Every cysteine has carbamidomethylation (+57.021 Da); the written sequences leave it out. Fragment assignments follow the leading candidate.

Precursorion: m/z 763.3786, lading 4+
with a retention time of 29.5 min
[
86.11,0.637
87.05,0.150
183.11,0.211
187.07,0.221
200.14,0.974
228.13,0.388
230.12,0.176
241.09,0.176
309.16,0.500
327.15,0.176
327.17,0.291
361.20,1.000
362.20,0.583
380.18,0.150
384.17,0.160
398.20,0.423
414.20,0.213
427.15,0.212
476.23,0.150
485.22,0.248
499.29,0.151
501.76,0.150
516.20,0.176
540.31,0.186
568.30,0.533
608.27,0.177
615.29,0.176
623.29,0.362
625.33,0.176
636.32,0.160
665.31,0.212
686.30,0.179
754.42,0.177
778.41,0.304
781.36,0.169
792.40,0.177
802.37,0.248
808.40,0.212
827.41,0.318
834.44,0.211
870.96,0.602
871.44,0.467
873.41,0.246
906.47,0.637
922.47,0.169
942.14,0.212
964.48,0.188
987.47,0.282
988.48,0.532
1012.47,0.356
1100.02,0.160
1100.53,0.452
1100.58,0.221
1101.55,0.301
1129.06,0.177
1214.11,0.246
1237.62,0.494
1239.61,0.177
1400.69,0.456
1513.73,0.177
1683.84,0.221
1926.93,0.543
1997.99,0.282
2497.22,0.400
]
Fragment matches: 361.20: y2; 200.14: a2; 906.47: y15^2+; 870.96: y14^2+; 1926.93: y16; 309.16: int(PTQ-H2O); 1237.62: y9; 1400.69: y10; 398.20: int(PTQA); 2497.22: y24; 228.13: b2; 623.29: y4; 778.41: b8-NH3; 327.17: int(PTQ); 1997.99: y17; 987.47: y7; 1683.84: y13; 187.07: int(AD); 1100.58: y8; 665.31: b7-NH3; 834.44: b9-H2O; 1239.61: b14; 230.12: int(TQ); 625.33: b6; 1100.02: y20^2+; 476.23: y3
Suggested sequence: NIPTQAGLGGGSADAGGLLYHLNHIFDWR
Confidence: 99%
Other candidates: none in contention
Modifications: none
Monoisotopic mass: 3049.5159 Da
Intensity explained: 51%
Cleavages seen: 16 of 28
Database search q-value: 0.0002
Precursor neutral mass: 3049.485 Da
Residues the ladder does not order: N1-I2, P3-Q5, G7-G9, G10-S12, G17-L19, N23-I25, W28-R29

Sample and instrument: Conditions of this sample: organism: Helicobacter pylori. The proteins were cleaved with trypsin.